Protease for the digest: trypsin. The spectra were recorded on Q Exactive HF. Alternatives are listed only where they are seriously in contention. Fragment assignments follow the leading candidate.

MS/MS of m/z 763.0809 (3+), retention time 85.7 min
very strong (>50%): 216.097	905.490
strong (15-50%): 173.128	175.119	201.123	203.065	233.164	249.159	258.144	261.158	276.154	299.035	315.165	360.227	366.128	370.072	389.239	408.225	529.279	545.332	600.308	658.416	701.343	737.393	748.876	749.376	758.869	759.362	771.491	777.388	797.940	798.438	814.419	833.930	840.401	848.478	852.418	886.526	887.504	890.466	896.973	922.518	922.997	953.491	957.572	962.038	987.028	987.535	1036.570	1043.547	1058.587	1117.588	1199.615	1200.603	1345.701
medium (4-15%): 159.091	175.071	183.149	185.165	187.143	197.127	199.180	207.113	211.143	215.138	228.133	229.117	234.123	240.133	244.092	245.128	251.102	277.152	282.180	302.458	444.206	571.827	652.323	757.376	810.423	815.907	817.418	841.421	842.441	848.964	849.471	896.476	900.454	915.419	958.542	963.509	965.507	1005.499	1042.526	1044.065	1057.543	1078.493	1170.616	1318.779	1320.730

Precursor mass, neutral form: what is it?
The expression (m/z − 1.00728) × 3 evaluates to 2286.221 Da.

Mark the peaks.
216.097 = b2, 1117.588 = y10, 957.572 = y9, 1036.570 = y18 2+, 886.526 = y8, 389.239 = y3, 987.535 = y17 2+ M+1, 529.279 = b9 2+, 258.144 = y2-H2O, 658.416 = y6, 545.332 = y5, 922.518 = y16 2+, 315.165 = b3, 987.028 = y17 2+, 276.154 = y2, 814.419 = b7, 1345.701 = y12, 758.869 = b13 2+, 701.343 = b6, 737.393 = y13 2+, 771.491 = y7, 849.471 = y15-H2O 2+, 444.206 = b4, 1057.543 = b9, 1170.616 = b10, 900.454 = b16 2+

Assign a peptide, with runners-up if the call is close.
SQVEKELKDIC[Carbamidomethyl]ADILGVLEK
Confidence: confident

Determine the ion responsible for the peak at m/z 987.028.
The peak at m/z 987.028 is assigned to y17 2+, which represents the last 17 residues (EKELKDICADILGVLEK), charge 2+.

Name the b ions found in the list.
b2, b3, b4, b6, b7, b9, b10, b13 and b16.

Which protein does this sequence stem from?
14-3-3 protein epsilon (100114066, A0A7M7H8P9), residues 87 to 106.

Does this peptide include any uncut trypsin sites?
The count is 2, after K5 and K8.